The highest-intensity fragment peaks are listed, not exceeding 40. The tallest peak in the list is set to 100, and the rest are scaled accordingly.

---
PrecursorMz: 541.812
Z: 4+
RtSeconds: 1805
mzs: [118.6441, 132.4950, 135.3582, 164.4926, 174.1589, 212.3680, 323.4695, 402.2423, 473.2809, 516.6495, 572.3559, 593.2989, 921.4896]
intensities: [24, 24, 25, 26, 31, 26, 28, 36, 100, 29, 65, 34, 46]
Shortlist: {"HVENITQVYKLPAVVAINR": "good, 90%"}
Modified residues: none
Molecular formula: C98H162N28O27
Calculated mass: 2163.2164 Da
Share of listed intensity explained: 57%
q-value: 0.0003
Organism: Eubacterium maltosivorans
Order not shown by the fragments: H1-I5, T6-V8, Y9-V14, I17-R19
Assignments:
m/z 402.2423: y3
m/z 473.2809: y4
m/z 572.3559: y5
m/z 593.2989: b5
m/z 921.4896: b8

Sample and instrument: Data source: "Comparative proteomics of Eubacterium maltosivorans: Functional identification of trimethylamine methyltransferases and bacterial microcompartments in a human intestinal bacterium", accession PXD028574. Sample species: Eubacterium maltosivorans. The sample: material: cells; medium: basal medium with 2.5 g/L peptone and 2.5 g/L yeast extract; treatment: carnitine; dose: 20 mM; time: late exponential phase. Peptides were generated by digestion with trypsin. Run on Orbitrap Exploris 480, fragmented with HCD.